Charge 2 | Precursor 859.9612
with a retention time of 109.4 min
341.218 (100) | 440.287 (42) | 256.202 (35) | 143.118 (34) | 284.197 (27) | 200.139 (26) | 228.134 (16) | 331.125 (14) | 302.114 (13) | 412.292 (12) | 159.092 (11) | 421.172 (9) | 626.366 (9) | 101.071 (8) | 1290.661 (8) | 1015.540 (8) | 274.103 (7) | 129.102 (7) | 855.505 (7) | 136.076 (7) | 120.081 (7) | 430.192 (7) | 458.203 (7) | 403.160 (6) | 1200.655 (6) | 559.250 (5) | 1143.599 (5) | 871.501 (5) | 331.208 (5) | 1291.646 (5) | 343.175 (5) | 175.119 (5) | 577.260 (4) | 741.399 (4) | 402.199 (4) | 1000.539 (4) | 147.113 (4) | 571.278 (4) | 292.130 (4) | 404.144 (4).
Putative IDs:
#1 [Carbamidomethyl]-GIYQSLEGAVQAGQLK - 0.35
#2 another sequence or form - 0.65
Labelled peaks: y1 (147.113); y9 (871.501); y10 (1000.539); y12 (1200.655); b2 (228.134); y1-H2O (129.102); a2 (200.139); imm Q (101.071); imm Y (136.076)

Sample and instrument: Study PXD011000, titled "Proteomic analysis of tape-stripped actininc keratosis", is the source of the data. The sample analysed here came from Homo sapiens. Sample conditions: material: skin stratum corneum (tape strip); clinical group: actinic keratosis lesion. Protein digestion was performed with trypsin. Fragment spectra were generated by HCD and measured on Q Exactive.